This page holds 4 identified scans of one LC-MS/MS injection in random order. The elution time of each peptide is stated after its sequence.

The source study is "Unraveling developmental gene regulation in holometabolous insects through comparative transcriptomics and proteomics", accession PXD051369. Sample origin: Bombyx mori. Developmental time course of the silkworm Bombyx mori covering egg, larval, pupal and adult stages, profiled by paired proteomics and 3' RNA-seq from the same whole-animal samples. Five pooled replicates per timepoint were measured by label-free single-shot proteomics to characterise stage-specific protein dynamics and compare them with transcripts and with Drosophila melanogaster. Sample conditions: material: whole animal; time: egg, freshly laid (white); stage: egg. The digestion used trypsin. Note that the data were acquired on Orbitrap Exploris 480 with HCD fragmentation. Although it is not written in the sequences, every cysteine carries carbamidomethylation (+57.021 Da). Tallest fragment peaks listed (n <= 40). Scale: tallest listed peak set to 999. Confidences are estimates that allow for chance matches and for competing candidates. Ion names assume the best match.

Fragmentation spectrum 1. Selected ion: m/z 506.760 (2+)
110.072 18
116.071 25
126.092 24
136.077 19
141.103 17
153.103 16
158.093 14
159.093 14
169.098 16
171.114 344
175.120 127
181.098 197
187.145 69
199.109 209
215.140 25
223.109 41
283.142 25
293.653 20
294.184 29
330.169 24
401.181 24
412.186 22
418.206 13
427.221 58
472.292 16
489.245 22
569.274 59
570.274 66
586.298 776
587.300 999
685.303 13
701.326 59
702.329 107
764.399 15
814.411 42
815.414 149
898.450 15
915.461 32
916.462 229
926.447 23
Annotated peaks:
ion	m/z
y_1	175.120
y_3	418.206
y_4	489.245
y_5	586.298
y_5++	293.653
y_6	701.326
y_7	814.411
y_8	915.461
b_2	199.109
b_4	427.221
y_1-NH3	158.093
y_3-NH3	401.181
y_5-NH3	569.274
b_2-H2O	181.098
b_3-H2O	294.184
a_2	171.114
int. PA-CO	141.103
int. PA	169.098
int. TL-CO	187.145
int. TL	215.140
int. PAN	283.142
int. TLD	330.169
int. PANE	412.186
First choice: PTLDPANER
Probability correct: 0.99
Alternative assignments: none found
tR = 59.8 min

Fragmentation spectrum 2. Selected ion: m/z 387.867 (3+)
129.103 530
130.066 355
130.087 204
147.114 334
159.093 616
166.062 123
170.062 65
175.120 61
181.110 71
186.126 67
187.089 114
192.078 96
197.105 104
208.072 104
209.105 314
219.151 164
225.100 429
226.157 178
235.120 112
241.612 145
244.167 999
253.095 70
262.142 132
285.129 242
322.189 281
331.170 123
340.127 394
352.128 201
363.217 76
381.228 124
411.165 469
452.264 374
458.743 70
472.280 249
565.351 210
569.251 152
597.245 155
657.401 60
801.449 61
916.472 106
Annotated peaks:
ion	m/z
y_1	147.114
y_2	244.167
y_3	381.228
y_4	452.264
y_5	565.351
b_2	225.100
b_3	340.127
b_4	411.165
b_5	597.245
y_1-H2O	129.103
y_1-NH3	130.087
y_2-H2O	226.157
y_3-H2O	363.217
a_2	197.105
a_5	569.251
int. AH-CO	181.110
int. AH	209.105
int. HP	235.120
int. HD	253.095
int. LAH	322.189
imm W	159.093
First choice: SHDAWLAHPK
Probability correct: 0.99
Alternative assignments: none found
tR = 36.4 min

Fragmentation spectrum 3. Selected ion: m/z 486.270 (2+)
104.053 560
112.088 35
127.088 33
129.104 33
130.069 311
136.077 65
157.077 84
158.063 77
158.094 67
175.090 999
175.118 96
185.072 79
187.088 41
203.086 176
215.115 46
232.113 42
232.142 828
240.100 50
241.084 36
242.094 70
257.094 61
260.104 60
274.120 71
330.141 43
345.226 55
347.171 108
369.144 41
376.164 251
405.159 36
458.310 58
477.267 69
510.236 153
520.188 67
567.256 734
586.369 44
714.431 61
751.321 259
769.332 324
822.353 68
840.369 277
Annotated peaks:
ion	m/z
y_1	175.118
y_2	232.142
y_3	345.226
y_4	458.310
y_5	586.369
y_6	714.431
y_1-NH3	158.094
y_2-NH3	215.115
b_2-H2O	240.100
b_2-NH3	241.084
b_3-NH3	369.144
p-H2O++	477.267
imm R-NH3	112.088
First choice: QEQQLIGR
Probability correct: 0.99
Alternative assignments: none found
tR = 38.3 min

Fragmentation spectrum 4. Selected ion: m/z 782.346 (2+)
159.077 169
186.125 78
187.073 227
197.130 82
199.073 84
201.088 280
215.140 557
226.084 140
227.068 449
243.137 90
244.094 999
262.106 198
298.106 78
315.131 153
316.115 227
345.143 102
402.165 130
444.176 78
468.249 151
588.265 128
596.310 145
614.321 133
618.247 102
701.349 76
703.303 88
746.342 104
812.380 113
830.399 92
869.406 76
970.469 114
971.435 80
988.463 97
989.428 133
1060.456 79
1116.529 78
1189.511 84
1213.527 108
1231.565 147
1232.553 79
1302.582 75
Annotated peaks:
ion	m/z
y_2	262.106
b_2	243.137
b_5	614.321
b_6	701.349
b_7	830.399
b_9	988.463
b_10	1116.529
b_11	1231.565
b_12	1302.582
y_2-H2O	244.094
y_3-H2O	315.131
y_3-NH3	316.115
b_4-H2O	468.249
b_5-H2O	596.310
b_7-H2O	812.380
b_8-H2O	869.406
b_9-H2O	970.469
b_9-NH3	971.435
a_2	215.140
int. GT	159.077
int. EG	187.073
int. AE	201.088
int. QSE	345.143
int. QSEG	402.165
int. QDAE	444.176
First choice: EIKDQSEGTQDAEN
Probability correct: 0.99
Alternative assignments: none found
tR = 21.6 min